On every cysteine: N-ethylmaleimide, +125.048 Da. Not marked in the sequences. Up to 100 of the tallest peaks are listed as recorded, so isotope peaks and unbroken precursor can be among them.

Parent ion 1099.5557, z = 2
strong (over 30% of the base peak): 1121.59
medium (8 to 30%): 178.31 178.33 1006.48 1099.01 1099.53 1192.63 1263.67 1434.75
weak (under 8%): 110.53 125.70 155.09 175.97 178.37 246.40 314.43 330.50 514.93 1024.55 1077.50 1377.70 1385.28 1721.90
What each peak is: 1006.48 = b10, 1024.55 = y9, 1121.59 = y10, 1192.63 = y11, 1263.67 = y12, 1377.70 = y13, 1434.75 = y14, 1721.90 = y17
Peptide call: VYDVSSLGNAAPPPVLGQEER (90%)
Molecular formula: C96H152N26O33
Theoretical neutral mass: 2197.1015 Da
Precursor error: -2.1 ppm
Explained intensity: 64%
Cleavages seen: 7 of 20
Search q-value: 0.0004
Measured neutral mass: 2197.097 Da

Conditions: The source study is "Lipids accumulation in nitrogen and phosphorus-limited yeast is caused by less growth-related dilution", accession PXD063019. Species listed for the study: Yarrowia lipolytica and Rhodotorula toruloides. The sample: strain: IFO0880; material: cells; method: label-free data-dependent acquisition, Orbitrap Fusion Lumos. Protease for the digest: trypsin. These are HCD spectra.